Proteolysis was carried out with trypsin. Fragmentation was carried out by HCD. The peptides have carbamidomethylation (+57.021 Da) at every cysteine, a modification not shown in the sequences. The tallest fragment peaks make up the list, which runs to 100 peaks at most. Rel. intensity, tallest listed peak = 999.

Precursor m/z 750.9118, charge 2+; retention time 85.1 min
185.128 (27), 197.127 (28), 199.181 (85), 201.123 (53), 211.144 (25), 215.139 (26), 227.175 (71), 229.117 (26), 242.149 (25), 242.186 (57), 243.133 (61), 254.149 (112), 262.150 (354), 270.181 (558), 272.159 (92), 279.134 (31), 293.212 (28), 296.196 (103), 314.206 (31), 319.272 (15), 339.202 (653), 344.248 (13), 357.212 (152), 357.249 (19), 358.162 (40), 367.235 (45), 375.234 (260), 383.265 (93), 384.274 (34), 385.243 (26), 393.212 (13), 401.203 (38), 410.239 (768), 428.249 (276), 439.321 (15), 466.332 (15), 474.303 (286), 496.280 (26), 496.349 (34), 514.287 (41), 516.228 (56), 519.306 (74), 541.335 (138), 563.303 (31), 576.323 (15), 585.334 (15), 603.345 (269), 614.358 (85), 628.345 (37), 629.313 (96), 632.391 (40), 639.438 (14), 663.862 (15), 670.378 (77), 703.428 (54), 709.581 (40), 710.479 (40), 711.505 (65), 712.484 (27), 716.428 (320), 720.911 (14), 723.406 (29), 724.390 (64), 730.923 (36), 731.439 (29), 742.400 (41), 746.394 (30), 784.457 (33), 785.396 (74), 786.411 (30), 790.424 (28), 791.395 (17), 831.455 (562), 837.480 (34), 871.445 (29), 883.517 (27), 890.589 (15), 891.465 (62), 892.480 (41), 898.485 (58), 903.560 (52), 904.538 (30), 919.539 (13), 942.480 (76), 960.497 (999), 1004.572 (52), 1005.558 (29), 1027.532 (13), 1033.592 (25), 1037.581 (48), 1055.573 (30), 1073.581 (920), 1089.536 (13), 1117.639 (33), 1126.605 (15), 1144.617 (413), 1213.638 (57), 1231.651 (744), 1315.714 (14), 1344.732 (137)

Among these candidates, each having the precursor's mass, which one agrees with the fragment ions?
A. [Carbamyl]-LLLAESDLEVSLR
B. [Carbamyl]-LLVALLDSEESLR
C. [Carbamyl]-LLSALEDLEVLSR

The answer is C. b and y ions matched in the spectrum: 15 for A, 6 for B and 20 for C.

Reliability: 99%
Fragment ions: 960.50 y8, 1073.58 y9, 410.24 b4-18, 1231.65 y11, 339.20 b3-18, 831.46 y7, 270.18 b2, 1144.62 y10, 262.15 y2, 716.43 y6, 474.30 y4, 428.25 b4, 603.35 y5, 375.23 y3, 357.21 b3, 541.34 b5, 1344.73 y12, 254.15 int LSA-18, 272.16 int LSA, 670.38 b6, 942.48 y8-18, 785.40 b7, 243.13 int LE, 898.49 b8, 242.19 a2, 1213.64 y11-18, 201.12 int LS, 742.40 precursor-17(2+), 358.16 int LED, 401.20 int SALE, 1055.57 y9-18, 185.13 int AL, 215.14 int LE-28, 385.24 int LSAL, 229.12 int DL, 585.33 y5-18, 1126.61 b10, 663.86 y12-18(2+), 1027.53 b9